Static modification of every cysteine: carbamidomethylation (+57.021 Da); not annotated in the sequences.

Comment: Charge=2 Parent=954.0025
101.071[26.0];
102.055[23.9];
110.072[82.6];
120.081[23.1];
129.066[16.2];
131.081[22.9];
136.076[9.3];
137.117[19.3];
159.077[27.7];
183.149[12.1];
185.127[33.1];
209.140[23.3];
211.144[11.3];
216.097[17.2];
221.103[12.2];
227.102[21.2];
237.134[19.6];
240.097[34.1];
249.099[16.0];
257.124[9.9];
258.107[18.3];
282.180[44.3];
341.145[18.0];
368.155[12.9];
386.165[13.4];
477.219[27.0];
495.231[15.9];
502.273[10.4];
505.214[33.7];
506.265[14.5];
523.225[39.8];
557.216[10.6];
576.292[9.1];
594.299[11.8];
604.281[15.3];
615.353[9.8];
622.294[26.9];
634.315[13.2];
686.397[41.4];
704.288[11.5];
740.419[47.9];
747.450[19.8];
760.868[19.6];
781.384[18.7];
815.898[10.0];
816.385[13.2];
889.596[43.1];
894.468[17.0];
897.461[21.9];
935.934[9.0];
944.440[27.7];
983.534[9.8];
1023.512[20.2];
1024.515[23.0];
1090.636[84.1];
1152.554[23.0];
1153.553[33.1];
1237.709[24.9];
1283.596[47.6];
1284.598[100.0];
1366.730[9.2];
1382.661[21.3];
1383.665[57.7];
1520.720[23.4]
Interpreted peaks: {"102.06": "immonium E", "120.08": "immonium F", "183.15": "a2", "185.13": "y1", "211.14": "b2", "282.18": "y2", "747.45": "y6", "897.46": "y15++", "1090.64": "y9", "1237.71": "y10"}
Matches:
1. IPENSEFPFVSLK(+8)EPR(+10), probability 99%
Formula: C75[13C]12H133N15[15N]6O26
Monoisotopic mass: 1905.9955 Da
Precursor error: -2.7 ppm
Share of listed intensity explained: 19%
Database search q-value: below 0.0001

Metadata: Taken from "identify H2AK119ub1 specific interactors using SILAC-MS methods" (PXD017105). This sample is of Homo sapiens origin. Conditions of this sample: strain: HEK293T; material: nuclear extract pull-down; extract: mononucleosome pull-down, in-gel digest; bait: H2AK119ub1 mononucleosome and unmodified H2A mononucleosome mixed. Protease for the digest: trypsin. Fragmentation by HCD; spectra measured on Q Exactive.